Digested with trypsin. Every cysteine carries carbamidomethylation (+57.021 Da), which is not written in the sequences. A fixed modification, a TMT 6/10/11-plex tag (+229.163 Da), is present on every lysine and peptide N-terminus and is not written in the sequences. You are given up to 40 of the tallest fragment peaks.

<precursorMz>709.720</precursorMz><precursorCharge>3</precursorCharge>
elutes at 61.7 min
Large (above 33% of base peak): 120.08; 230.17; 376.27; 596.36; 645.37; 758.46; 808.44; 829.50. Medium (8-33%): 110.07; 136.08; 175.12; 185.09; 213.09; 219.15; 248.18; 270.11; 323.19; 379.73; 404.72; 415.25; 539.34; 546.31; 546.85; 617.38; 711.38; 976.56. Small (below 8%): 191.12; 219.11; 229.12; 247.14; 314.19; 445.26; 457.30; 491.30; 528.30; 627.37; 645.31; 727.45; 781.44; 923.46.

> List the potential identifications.
GGTTVIAFVEDPDGYK, 99%

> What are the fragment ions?
120.08 imm(F)
136.08 imm(Y)
185.09 internal DP-CO
191.12 internal AF-CO
213.09 internal DP
219.11 internal AF
219.15 internal FV-CO
229.12 internal VE
230.17 cleaved tag
247.14 internal FV
270.11 internal PDG
376.27 y1+
404.72 y5++
415.25 internal TTVI
445.26 b3+
528.30 b4-H2O+
539.34 y2+
546.31 b4+
596.36 y3+
617.38 a5+
627.37 b5-H2O+
645.37 b5+
711.38 y4+
758.46 b6+
808.44 y5+
829.50 b7+
923.46 y6+
976.56 b8+

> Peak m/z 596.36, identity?
The peak at m/z 596.36 belongs to y3+, i.e. the last 3 residues (GYK), charge 1+.

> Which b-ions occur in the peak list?
b3, b4, b5, b6, b7 and b8.

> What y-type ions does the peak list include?
y1, y2, y3, y4, y5 and y6.